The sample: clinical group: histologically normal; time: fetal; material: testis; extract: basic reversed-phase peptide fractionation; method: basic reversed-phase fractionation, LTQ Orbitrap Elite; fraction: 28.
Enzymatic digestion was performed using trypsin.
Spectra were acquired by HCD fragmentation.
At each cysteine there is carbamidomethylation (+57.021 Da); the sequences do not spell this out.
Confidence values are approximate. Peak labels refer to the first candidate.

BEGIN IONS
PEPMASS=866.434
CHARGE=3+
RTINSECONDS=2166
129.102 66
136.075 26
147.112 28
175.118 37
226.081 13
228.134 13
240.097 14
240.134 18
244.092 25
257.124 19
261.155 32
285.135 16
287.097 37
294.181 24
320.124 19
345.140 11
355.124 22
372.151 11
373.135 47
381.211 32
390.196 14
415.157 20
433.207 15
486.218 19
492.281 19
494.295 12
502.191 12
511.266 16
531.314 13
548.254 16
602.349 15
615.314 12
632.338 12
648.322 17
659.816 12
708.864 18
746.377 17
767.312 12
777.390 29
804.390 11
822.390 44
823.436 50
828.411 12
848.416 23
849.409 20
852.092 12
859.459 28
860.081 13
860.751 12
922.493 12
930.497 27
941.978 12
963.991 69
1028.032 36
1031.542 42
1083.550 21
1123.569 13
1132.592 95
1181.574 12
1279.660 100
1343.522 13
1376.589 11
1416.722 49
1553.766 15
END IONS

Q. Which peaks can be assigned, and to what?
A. y11 (1279.66) | y10 (1132.59) | y16++ (963.99) | y12 (1416.72) | y9 (1031.54) | b2 (287.10) | y1 (175.12) | y17++ (1028.03) | y13++ (777.39) | y7 (859.46) | y8 (930.50) | imm. Y (136.08) | internal EN (244.09) | y18-NH3++ (1083.55) | b3 (415.16) | internal QQ (257.12) | y12++ (708.86) | internal PLYHH (648.32) | y6 (746.38) | internal HF (285.14) | internal PLYH (511.27) | y13 (1553.77) | internal EN-H2O (226.08) | internal IN (228.13) | b9 (1181.57) | parent-NH3+++ (860.75) | b10++ (659.82) | y5 (632.34) | y5-NH3 (615.31) | internal NTE (345.14)

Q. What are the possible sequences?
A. (+43.01)-DQQQKPLYHHFTTAINTENIR
Match confidence: 99%

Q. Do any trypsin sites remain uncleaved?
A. Zero missed sites.

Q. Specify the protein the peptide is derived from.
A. Guanine nucleotide-binding protein subunit alpha-13 (GNA13, Q14344), residues 336 to 356.